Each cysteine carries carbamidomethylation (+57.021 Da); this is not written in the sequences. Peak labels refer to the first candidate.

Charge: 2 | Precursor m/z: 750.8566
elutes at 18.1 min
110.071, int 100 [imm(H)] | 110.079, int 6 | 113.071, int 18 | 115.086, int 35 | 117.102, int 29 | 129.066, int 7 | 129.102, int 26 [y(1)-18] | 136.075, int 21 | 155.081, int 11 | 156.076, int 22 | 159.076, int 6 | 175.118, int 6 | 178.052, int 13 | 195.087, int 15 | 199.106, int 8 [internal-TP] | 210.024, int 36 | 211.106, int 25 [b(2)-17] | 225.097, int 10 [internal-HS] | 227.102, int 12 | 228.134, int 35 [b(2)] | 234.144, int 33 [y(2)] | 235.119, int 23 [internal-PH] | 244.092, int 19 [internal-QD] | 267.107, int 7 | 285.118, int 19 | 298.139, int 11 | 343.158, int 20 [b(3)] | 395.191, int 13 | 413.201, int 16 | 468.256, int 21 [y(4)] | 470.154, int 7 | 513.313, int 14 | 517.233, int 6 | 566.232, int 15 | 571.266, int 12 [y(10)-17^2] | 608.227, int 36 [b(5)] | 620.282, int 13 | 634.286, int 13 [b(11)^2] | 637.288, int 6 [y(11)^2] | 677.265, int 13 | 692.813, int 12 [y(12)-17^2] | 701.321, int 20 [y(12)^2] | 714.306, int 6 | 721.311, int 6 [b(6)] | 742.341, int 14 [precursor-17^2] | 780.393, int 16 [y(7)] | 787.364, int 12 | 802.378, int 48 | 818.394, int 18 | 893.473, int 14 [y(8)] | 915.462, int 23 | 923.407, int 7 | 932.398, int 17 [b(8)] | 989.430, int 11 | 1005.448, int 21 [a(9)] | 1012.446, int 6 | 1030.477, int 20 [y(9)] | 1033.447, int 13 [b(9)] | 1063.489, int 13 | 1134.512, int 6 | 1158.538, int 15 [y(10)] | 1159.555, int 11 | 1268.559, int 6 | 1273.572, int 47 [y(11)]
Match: VQDQDLPNTPHSK with a sodium ion in place of a proton (+21.982 Da); the site is not settled, probable
Protein match: Desmocollin-1 (DSC1, Q08554)
Protein positions: 377-389

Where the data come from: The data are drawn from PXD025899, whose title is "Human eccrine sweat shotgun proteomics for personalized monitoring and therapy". The sample derives from Homo sapiens. Protein digestion was performed with trypsin. Measured on Q Exactive Plus (HCD).